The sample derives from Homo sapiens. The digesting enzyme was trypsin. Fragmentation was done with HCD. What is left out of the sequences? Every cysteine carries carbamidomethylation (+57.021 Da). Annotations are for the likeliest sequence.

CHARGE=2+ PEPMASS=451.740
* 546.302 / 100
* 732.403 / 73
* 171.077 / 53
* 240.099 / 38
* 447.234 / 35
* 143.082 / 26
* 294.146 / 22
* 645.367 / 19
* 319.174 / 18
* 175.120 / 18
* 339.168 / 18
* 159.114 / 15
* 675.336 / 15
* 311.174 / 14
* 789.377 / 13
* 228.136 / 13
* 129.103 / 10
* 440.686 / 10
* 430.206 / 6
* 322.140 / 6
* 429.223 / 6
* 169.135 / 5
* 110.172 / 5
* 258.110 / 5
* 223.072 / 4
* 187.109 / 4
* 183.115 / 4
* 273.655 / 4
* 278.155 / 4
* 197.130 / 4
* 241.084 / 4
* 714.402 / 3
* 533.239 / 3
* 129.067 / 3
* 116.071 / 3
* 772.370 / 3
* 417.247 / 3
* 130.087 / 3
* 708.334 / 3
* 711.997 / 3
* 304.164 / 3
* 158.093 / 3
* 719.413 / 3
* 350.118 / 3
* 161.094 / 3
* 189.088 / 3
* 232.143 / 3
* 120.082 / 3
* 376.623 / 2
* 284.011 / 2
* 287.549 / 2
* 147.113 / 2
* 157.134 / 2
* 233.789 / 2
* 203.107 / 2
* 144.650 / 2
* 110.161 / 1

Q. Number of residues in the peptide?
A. It has 8 residues.

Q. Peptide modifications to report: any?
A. Yes, modified as follows: acetylation on the N-terminus.

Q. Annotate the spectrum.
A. {"175.120": "y1", "232.143": "y2", "319.174": "y3", "447.234": "y4", "546.302": "y5", "273.655": "y5++", "645.367": "y6", "732.403": "y7", "171.077": "b1", "258.110": "b2", "158.093": "y1-NH3", "429.223": "y4-H2O", "430.206": "y4-NH3", "240.099": "b2-H2O", "241.084": "b2-NH3", "339.168": "b3-H2O", "143.082": "a1", "159.114": "SV-CO internal", "187.109": "SV internal", "228.136": "VQ internal"}

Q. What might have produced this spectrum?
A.
1) (+42.01)-QSVVQSGR (prob. 0.99)

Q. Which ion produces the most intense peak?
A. That peak, m/z 546.302, is y5: the last 5 residues (VQSGR), charge 1+.